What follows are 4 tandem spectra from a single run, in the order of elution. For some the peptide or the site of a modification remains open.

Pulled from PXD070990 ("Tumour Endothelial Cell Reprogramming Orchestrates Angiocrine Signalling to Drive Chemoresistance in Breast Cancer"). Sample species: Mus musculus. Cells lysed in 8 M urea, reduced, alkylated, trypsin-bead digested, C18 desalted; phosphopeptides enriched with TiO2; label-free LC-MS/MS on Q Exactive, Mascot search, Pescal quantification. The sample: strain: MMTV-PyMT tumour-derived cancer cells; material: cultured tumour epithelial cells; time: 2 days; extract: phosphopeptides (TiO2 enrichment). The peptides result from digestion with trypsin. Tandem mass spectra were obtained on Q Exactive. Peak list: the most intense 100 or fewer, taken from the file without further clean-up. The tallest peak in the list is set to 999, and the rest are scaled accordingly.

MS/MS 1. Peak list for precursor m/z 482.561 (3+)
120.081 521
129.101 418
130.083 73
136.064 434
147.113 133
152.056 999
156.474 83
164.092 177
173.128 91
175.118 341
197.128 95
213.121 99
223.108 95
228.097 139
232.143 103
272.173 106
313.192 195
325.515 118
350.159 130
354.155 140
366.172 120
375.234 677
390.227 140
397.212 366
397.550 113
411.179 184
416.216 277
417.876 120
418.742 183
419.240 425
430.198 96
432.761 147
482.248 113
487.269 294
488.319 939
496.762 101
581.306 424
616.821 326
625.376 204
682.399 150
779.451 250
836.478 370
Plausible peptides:
- TGS[+79.9663]FHGPGHLSLR - 60%
- T[+79.9663]GSFHGPGHLSLR - 35%
The peaks do not settle the modification site.
Protein: Rho GTPase-activating protein 7 (Dlc1, Q9R0Z9)
Annotation, assuming the first: 120.081 F immonium; 175.118 y1; 228.097 b3-H3PO4; 313.192 y5++; 375.234 y3; 390.227 y7++; 418.742 y8++; 487.269 y9++; 488.319 y4; 625.376 y5; 682.399 y6; 779.451 y7; 836.478 y8

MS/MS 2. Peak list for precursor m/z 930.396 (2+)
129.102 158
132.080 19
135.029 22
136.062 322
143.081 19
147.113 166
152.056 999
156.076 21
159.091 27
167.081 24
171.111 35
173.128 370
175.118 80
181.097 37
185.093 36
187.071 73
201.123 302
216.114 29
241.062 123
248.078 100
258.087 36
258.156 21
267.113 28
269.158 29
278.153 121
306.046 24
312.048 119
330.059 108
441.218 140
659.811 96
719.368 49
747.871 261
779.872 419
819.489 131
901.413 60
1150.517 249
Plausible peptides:
- SLDGAS[+79.9663]VSENHEIYMK - 85%
Modifications: phosphorylation on S6
Annotation: 129.102 y1-H2O; 147.113 y1; 173.128 a2; 201.123 b2; 278.153 y2; 441.218 y3; 659.811 y11-H3PO4++; 1150.517 y9

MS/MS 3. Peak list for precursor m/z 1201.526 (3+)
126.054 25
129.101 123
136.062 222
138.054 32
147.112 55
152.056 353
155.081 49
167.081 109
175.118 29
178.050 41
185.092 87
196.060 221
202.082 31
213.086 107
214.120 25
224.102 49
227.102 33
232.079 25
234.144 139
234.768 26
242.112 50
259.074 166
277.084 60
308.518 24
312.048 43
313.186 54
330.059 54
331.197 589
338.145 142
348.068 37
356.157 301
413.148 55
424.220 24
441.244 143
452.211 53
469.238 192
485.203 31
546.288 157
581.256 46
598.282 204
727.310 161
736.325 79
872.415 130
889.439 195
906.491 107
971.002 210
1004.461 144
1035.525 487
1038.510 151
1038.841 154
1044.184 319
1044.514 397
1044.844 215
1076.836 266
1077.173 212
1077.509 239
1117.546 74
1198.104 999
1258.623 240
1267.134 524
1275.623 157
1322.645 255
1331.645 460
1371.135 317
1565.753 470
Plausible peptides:
- EM[+15.9949]PGSNIES[+79.9663]S[+79.9663]PEVEERPAVLSALDQSQSQPSK - 55%
- EM[+15.9949]PGS[+79.9663]NIESS[+79.9663]PEVEERPAVLSALDQSQSQPSK - 25%
- EM[+15.9949]PGS[+79.9663]NIES[+79.9663]SPEVEERPAVLSALDQSQSQPSK - 5%
The peaks do not settle the modification site.
Protein: Serine/arginine repetitive matrix protein 2 (Srrm2, Q8BTI8)
Annotation, assuming the first: 129.101 y1-H2O; 147.112 y1; 155.081 internal PG; 167.081 internal PS-H2O; 185.092 internal PS; 202.082 internal SN; 213.086 b2-CH4SO; 224.102 internal PGS-H2O; 227.102 internal PE; 234.144 y2; 242.112 internal PGS; 259.074 b2-H2O; 277.084 b2; 313.186 y3-H2O; 331.197 y3; 356.157 internal PGSN; 413.148 b4-H2O; 441.244 y4-H2O; 469.238 internal PGSNI; 546.288 y5; 598.282 internal PGSNIE; 727.310 b7-H2O; 872.415 y8-NH3; 889.439 y8; 971.002 y18++; 1004.461 y9; 1035.525 y19++; 1117.546 y10; 1198.104 y22++; 1275.623 y12

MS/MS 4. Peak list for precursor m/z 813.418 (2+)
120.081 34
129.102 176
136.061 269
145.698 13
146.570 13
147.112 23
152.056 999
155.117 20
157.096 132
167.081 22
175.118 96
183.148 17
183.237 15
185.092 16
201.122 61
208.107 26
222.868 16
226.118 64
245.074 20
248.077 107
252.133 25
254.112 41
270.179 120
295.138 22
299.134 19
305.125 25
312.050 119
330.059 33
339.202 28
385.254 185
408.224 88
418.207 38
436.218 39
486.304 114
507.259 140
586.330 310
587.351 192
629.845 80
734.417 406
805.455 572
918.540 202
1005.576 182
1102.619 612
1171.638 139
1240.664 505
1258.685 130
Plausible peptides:
- GVLSS[+79.9663]PSLAFTTPIR - 98%
Modifications: phosphorylation on S5; Protein: Nucleoporin NUP35 (Nup35, Q8R4R6)
Annotation: 120.081 F immonium; 129.102 a2; 157.096 b2; 167.081 internal PS-H2O; 175.118 y1; 185.092 internal PS; 201.122 internal LS; 270.179 b3; 339.202 b4-H2O; 385.254 y3; 486.304 y4; 586.330 y11-H3PO4++; 587.351 y5; 629.845 y12-H3PO4++; 734.417 y6; 805.455 y7; 918.540 y8; 1005.576 y9; 1102.619 y10; 1171.638 y11-H3PO4; 1240.664 b13-H3PO4; 1258.685 y12-H3PO4